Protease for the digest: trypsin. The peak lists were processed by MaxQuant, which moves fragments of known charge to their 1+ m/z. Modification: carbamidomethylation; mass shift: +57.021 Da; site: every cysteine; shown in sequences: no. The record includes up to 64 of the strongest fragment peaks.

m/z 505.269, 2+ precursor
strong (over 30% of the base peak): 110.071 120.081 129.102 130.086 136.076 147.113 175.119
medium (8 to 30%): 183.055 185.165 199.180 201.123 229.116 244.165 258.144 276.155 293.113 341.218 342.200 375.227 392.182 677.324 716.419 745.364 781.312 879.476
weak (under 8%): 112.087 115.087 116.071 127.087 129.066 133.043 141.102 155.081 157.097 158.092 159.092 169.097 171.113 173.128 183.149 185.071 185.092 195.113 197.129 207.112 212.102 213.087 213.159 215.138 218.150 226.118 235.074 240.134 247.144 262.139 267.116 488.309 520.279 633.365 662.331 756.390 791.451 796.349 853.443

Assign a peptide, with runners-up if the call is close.
VGPDSNVPPK
Certainty: probable, 95%

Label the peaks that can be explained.
a_2 129.10 | y_1-17 130.09 | y_1 147.11 | b_2 157.10 | y_2 244.17 | y_3 341.22 | y_7 756.39 | y_8 853.44